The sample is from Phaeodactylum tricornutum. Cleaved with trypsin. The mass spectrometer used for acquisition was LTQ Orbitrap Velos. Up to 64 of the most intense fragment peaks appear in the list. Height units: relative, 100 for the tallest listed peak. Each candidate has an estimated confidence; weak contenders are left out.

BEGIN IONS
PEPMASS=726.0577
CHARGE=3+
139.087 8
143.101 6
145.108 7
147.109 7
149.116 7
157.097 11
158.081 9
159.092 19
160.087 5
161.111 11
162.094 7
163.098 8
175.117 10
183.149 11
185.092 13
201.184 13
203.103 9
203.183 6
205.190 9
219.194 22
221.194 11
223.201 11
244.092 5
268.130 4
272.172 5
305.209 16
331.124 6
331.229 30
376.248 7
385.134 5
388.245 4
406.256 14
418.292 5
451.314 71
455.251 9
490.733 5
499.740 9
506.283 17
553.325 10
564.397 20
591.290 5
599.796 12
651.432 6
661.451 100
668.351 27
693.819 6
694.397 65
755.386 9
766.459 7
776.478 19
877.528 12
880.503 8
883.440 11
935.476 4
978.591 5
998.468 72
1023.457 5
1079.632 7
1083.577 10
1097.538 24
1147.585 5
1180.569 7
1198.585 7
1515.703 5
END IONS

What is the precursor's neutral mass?
(m/z − 1.00728) × 3 = 2175.151 Da.

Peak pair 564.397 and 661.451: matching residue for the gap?
The interval measures 97.054 and matches proline (P), residue mass 97.053.

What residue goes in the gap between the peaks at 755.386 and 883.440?
Peak-to-peak difference 128.054; matches glutamine (Q), residue mass 128.059.

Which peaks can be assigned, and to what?
451.31 -> y1, 564.40 -> y2, 661.45 -> y3, 331.23 -> y3++, 776.48 -> y4, 877.53 -> y5, 1079.63 -> y7, 406.26 -> b1, 553.33 -> b2, 668.35 -> b3, 755.39 -> b4, 883.44 -> b5, 998.47 -> b6, 1097.54 -> b7, 1198.59 -> b8, 1515.70 -> b11, 1180.57 -> b8-H2O, 185.09 -> internal TT-H2O, 203.10 -> internal TT, 244.09 -> internal QD, 331.12 -> internal DSQ, 305.21 -> tag ion

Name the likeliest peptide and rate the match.
[+304.2054]-TFDSQDVTTTDPIK[+304.2054]
Probability: 0.99
Could also be: none close

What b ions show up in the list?
b1, b2, b3, b4, b5, b6, b7, b8 and b11.

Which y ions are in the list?
y1, y2, y3, y4, y5 and y7.

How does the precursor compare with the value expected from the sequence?
That is an error of -0.4 ppm, since the calculated m/z is 726.0580.

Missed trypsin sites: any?
Missed cleavages: none.